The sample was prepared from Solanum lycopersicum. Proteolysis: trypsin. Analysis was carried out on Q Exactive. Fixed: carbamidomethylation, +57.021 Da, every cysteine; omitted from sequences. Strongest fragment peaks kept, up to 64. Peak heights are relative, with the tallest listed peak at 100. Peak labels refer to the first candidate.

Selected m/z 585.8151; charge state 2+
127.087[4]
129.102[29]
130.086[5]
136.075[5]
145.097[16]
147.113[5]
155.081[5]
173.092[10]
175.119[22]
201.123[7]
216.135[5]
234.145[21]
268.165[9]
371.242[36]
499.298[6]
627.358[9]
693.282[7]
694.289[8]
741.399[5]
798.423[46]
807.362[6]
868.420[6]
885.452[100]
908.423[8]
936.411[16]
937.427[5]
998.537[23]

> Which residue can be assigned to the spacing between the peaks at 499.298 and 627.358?
Gap: 128.060 | Match: glutamine (Q) | Residue mass: 128.059

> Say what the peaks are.
145.10 (a2), 155.08 (b2-H2O), 173.09 (b2), 175.12 (y1), 201.12 (internal LS), 268.17 (b3-H2O), 371.24 (y3), 499.30 (y4), 627.36 (y5), 741.40 (y6), 798.42 (y7), 868.42 (y8-NH3), 885.45 (y8), 998.54 (y9)

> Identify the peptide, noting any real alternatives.
#1 ATLSGNQQPVR 0.99

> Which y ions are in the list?
y1, y3, y4, y5, y6, y7, y8 and y9.

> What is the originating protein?
Nucleoid-associated protein (LOC101251012, A0A3Q7HHG3), residues 127 to 137.

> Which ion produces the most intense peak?
m/z 885.452 = y8; the last 8 residues (SGNQQPVR), charge 1+.